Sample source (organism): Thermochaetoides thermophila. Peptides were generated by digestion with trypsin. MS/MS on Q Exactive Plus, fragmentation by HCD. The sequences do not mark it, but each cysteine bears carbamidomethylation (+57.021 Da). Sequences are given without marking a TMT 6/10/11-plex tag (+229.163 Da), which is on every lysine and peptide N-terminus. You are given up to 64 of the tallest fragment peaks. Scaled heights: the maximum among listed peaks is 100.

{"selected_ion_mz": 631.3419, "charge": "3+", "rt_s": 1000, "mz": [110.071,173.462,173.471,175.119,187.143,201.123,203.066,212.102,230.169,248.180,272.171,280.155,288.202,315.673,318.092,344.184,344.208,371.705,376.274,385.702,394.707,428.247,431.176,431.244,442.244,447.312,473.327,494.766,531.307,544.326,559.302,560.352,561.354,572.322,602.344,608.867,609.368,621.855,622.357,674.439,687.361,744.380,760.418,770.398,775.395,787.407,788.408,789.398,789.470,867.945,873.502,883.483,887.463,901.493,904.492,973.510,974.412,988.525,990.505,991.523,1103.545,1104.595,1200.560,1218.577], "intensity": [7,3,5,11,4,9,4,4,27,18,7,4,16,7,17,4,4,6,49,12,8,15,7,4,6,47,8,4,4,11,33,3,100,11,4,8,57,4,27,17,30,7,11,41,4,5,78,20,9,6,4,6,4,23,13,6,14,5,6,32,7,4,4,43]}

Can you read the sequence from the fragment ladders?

With m/z 631.3419 and charge 3+, the precursor has a neutral mass of 1891.004 Da.

The y series goes from the C-terminus, and its starting value is water plus a proton (19.018):
y1 376.274: +357.256 = K(+229.16)
y2 447.312: +71.038 = A
y3 561.354: +114.042 = N
y4 674.439: +113.085 = L/I
y5 789.470: +115.031 = D
y6 904.492: +115.022 = D
y7 991.523: +87.031 = S
Step from the final y ion to the whole peptide (MH+): 900.49 = an unread stretch

b fragments, read from the N-terminus, starting with one proton (1.007):
b1 344.208: +343.201 = N with the terminal +229.16
b2 431.244: +87.036 = S
b3 559.302: +128.058 = Q
b? 687.361: +128.059 = a gap consistent with Q, or A + G
b? 788.408: +101.047 = T
b? 901.493: +113.085 = L/I
b? 988.525: +87.032 = S
b? 1103.545: +115.020 = D
b? 1218.577: +115.032 = D

From these steps alone: NSQ[128.059]TLSDDLNAK. Read L as L or I.

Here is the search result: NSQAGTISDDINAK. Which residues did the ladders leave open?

Gap 128.059 -> AG (128.059)
The peptide's calculated mass is 1891.005 Da.

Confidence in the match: very high
Fragment ions: 376.274 -> y1; 447.312 -> y2; 561.354 -> y3; 674.439 -> y4; 789.470 -> y5; 904.492 -> y6; 991.523 -> y7; 344.208 -> b1; 431.244 -> b2; 559.302 -> b3; 687.361 -> b5; 788.408 -> b6; 901.493 -> b7; 988.525 -> b8; 1103.545 -> b9; 1218.577 -> b10; 544.326 -> y3-NH3; 887.463 -> y6-NH3; 973.510 -> y7-H2O; 770.398 -> b6-H2O; 883.483 -> b7-H2O; 1200.560 -> b10-H2O; 531.307 -> a3; 760.418 -> a6; 873.502 -> a7; 201.123 -> internal IS; 203.066 -> internal SD; 318.092 -> internal SDD; 431.176 -> internal ISDD; 230.169 -> intact tag